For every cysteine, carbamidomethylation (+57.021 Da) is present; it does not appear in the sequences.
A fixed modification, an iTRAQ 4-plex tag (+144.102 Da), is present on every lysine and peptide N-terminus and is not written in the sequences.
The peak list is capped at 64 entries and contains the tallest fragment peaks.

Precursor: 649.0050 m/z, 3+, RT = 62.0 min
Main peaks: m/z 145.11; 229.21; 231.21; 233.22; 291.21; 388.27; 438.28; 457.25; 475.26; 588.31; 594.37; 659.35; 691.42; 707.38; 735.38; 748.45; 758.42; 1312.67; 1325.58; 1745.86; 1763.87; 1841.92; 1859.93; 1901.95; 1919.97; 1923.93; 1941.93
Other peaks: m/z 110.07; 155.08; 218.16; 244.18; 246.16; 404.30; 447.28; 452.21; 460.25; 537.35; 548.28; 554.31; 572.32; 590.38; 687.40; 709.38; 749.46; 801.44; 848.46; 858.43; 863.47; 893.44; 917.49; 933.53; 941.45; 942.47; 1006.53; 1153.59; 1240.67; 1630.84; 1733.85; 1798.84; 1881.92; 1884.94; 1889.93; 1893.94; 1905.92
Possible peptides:
1. VSGSPYISM(+15.99)DGPGVFK (firm)
PTMs: oxidation on M9
Formula: C82[13C]6H137N19[15N]2O26S
Cleavages seen: 12 of 15
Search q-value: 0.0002
Protein match: Beta-ketoacyl-[acyl-carrier-protein] synthase III (fabH, Q5F4X5)
Species: Neisseria gonorrhoeae
Fragment ions: 145.11 = tag ion, 244.18 = b1+, 291.21 = y1+, 438.28 = y2+, 457.25 = b4-H2O+, 475.26 = b4+, 537.35 = y3+, 554.31 = b5-H2O+, 572.32 = b5+, 594.37 = y4+, 691.42 = y5+, 707.38 = a6+, 735.38 = b6+, 748.45 = y6+, 848.46 = b7+, 863.47 = y7+
Likely interfering peptide: TVDQAVLHTNQWLK (3+, m/z 647.70): 404.30 = y2+, 460.25 = b3+, 588.31 = b4+, 590.38 = y3+, 659.35 = b5+, 758.42 = b6+, 933.53 = y6+

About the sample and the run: The sample was taken from Neisseria gonorrhoeae. Recorded for this sample: material: cells; medium: GC agar; time: 20 h growth; extract: whole-cell lysate, tryptic peptides; itraq channels: reference strain ATCC 49226 (114) and three cephalosporin-resistant clinical isolates (115, 116, 117). Peptides were generated by digestion with trypsin. Instrument used: Q Exactive.